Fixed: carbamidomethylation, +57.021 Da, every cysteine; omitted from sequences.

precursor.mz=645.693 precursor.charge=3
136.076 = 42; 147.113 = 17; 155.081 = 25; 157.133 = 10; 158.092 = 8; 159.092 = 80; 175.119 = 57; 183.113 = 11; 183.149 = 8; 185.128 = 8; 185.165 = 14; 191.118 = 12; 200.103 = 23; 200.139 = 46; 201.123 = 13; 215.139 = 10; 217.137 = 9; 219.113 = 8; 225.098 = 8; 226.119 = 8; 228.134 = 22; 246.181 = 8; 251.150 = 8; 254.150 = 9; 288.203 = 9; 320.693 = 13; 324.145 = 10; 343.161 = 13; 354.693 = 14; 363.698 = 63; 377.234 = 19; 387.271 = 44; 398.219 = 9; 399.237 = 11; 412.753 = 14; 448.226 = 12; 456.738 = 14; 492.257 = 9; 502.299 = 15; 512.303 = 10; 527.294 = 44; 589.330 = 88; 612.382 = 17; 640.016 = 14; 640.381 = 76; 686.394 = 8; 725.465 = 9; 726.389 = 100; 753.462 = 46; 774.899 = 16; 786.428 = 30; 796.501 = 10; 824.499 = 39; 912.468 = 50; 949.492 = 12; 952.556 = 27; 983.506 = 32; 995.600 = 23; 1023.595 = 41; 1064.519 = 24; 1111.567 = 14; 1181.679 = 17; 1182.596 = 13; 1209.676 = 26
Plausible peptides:
#1 RLEQLIAQAWHSDVIR (99%)
Calculated monoisotopic mass: 1934.0486 Da
Explained intensity: 77%
Bond coverage: 13 of 15
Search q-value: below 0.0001
Neutral mass: 1934.057 Da
Ion assignments:
136.076 = 42 = ?; 147.113 = 17 = ?; 155.081 = 25 = ?; 157.133 = 10 = int IA-CO; 158.092 = 8 = y1-NH3+; 159.092 = 80 = imm(W); 175.119 = 57 = y1+; 183.113 = 11 = ?; 183.149 = 8 = ?; 185.128 = 8 = int IA; 185.165 = 14 = ?; 191.118 = 12 = b3-H2O++; 200.103 = 23 = int AQ; 200.139 = 46 = ?; 201.123 = 13 = ?; 215.139 = 10 = ?; 217.137 = 9 = ?; 219.113 = 8 = ?; 225.098 = 8 = int HS; 226.119 = 8 = ?; 228.134 = 22 = ?; 246.181 = 8 = ?; 251.150 = 8 = ?; 254.150 = 9 = ?; 288.203 = 9 = y2+; 320.693 = 13 = b5++; 324.145 = 10 = int WH; 343.161 = 13 = ?; 354.693 = 14 = y6-H2O++; 363.698 = 63 = y6++; 377.234 = 19 = b6++; 387.271 = 44 = y3+; 398.219 = 9 = ?; 399.237 = 11 = b3+; 412.753 = 14 = b7++; 448.226 = 12 = y7-NH3++; 456.738 = 14 = y7++; 492.257 = 9 = y8++; 502.299 = 15 = y4+; 512.303 = 10 = b9++; 527.294 = 44 = b4+; 589.330 = 88 = y5+; 612.382 = 17 = a5+; 640.016 = 14 = precursor-NH3+++; 640.381 = 76 = b5+; 686.394 = 8 = ?; 725.465 = 9 = a6+; 726.389 = 100 = y6+; 753.462 = 46 = b6+; 774.899 = 16 = b13++; 786.428 = 30 = ?; 796.501 = 10 = a7+; 824.499 = 39 = b7+; 912.468 = 50 = y7+; 949.492 = 12 = ?; 952.556 = 27 = b8+; 983.506 = 32 = y8+; 995.600 = 23 = a9+; 1023.595 = 41 = b9+; 1064.519 = 24 = ?; 1111.567 = 14 = y9+; 1181.679 = 17 = a10+; 1182.596 = 13 = y10+; 1209.676 = 26 = b10+

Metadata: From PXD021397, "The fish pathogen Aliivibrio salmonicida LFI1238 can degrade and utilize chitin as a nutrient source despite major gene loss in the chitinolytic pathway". Source species: Aliivibrio salmonicida LFI1238. Sample conditions: strain: LFI1238; medium: minimal medium with 1% beta-chitin as sole carbon source; time: mid-exponential phase. Cleaved with trypsin. Instrument and fragmentation method: Q Exactive, HCD.